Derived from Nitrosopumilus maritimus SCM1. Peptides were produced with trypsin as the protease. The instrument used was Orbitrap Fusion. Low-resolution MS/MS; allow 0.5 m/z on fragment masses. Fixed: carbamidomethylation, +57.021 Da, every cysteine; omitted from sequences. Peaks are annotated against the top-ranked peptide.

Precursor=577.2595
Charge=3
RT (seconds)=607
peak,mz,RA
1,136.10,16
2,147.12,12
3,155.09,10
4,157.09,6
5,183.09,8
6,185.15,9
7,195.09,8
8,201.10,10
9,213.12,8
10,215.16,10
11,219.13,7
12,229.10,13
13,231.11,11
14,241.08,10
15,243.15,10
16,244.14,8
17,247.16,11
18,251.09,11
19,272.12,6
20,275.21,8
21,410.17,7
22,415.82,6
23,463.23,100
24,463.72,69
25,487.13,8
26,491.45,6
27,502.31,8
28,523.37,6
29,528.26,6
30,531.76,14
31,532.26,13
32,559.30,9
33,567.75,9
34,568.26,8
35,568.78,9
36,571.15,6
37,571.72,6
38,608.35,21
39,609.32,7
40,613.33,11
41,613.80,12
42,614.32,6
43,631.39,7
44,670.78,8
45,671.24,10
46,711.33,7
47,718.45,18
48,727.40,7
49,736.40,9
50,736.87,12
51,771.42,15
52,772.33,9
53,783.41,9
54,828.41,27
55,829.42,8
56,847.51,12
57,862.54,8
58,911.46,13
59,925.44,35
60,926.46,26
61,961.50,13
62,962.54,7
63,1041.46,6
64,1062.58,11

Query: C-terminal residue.
The residue is lysine (K).

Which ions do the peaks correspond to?
y_6 at 718.45; imm. Y at 136.10; y_9++ at 531.76; y_8 at 961.50; y_10++ at 613.80; y_7 at 847.51; y_1 at 147.12; y_9 at 1062.58; a_2 at 231.11; b_2-H2O at 241.08; y_12++ at 736.40; b_13-H2O++ at 783.41; y_2 at 275.21; y_11++ at 670.78; y_4 at 502.31; b_4-H2O at 487.13; y_12-H2O++ at 727.40; y_8 M+1 at 962.54; y_5 at 631.39

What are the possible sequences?
EEMDYTNESENLKK
Assignment confidence: 99%

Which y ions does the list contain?
y1, y2, y4, y5, y6, y7, y8, y9, y10, y11 and y12.